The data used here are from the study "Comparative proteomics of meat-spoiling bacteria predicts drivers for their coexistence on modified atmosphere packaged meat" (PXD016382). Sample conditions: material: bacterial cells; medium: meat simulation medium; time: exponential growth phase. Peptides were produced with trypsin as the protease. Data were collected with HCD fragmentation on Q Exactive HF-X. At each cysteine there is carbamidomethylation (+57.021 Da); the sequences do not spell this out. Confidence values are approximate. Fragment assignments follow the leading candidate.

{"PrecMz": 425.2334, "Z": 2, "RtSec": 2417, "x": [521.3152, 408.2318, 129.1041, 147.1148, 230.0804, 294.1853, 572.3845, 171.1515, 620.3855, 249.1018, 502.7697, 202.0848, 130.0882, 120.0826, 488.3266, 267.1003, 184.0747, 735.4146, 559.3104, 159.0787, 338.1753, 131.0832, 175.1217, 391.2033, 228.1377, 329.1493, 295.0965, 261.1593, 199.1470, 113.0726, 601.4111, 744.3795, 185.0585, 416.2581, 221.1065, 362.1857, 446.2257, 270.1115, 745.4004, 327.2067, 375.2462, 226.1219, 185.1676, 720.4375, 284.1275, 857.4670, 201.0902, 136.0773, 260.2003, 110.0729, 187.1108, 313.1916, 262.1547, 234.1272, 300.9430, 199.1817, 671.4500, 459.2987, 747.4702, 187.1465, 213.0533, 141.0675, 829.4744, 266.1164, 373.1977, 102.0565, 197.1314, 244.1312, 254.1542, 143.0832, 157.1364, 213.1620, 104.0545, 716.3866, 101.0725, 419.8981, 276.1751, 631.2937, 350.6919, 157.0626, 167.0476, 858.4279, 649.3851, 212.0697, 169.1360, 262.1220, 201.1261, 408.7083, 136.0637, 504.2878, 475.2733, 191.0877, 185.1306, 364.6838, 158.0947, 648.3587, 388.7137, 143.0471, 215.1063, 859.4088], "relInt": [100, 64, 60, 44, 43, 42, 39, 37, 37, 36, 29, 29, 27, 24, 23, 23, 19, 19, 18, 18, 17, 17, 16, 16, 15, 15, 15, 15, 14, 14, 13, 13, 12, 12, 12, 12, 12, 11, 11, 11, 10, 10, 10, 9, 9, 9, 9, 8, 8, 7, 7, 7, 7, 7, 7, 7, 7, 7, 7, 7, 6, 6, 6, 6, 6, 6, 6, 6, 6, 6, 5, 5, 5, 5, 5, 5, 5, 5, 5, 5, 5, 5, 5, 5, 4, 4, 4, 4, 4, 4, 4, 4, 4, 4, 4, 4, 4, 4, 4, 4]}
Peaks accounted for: {"147.1148": "y1 +K", "294.1853": "y2 +F", "408.2318": "y3 +N", "521.3152": "y4 +I", "261.1593": "y4²⁺", "620.3855": "y5 +V", "735.4146": "y6 +D", "230.0804": "b2 +ND", "329.1493": "b3 +V", "129.1041": "y1-H2O", "130.0882": "y1-NH3", "276.1751": "y2-H2O", "391.2033": "y3-NH3", "504.2878": "y4-NH3", "212.0697": "b2-H2O", "213.0533": "b2-NH3", "202.0848": "a2", "327.2067": "internal VIN", "120.0826": "imm(F)"}
Possible identities:
#1 NDVINFK: 0.99
Modifications: none | Molecular formula: C38H60N10O12 | Backbone bonds with an ion: 6 of 6 | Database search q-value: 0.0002 | Source protein: Helix-turn-helix domain-containing protein (BN424_mp0015, A0A1Z5AWW9) | Residues the ladder does not order: none